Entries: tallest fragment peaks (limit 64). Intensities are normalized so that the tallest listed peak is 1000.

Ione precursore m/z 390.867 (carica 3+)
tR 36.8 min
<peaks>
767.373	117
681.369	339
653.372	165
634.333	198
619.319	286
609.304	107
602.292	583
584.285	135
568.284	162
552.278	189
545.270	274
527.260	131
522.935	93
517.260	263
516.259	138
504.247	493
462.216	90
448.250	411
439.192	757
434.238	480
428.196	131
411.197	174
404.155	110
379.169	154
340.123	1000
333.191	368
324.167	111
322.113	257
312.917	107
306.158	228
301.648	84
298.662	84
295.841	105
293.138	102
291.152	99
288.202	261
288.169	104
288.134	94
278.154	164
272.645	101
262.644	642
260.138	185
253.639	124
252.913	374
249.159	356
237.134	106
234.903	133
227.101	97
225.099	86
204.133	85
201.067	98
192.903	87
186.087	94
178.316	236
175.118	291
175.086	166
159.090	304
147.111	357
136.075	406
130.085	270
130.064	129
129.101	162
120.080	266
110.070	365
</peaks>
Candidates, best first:
- DSHVLGQTWK (near certain)
Formula: C52H79N15O16 | Calculated mass: 1169.5829 Da | Explained intensity: 48% | Precursor neutral mass: 1169.579 Da | Stretches of unproven order: D1-H3
Assigned peaks: 110.070 is Imm-H, 129.101 is y1-H2O, 130.085 is y1-NH3, 147.111 is y1, 159.090 is Imm-W, 186.087 is internal GQ, 225.099 is internal SH, 237.134 is internal HV, 260.138 is internal TW-CO, 272.645 is y4-H2O²⁺, 288.134 is internal TW, 301.648 is y5-NH3²⁺, 306.158 is internal SHV-H2O, 322.113 is b3-H2O, 324.167 is internal SHV, 333.191 is y2, 340.123 is b3, 411.197 is b8-NH3²⁺, 434.238 is y3, 439.192 is b4, 545.270 is y4-NH3, 552.278 is b5, 602.292 is y5-NH3, 609.304 is b6, 619.319 is y5

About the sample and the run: The study covers Yarrowia lipolytica and Rhodotorula toruloides. Digestion enzyme: trypsin. Ions fragmented via HCD.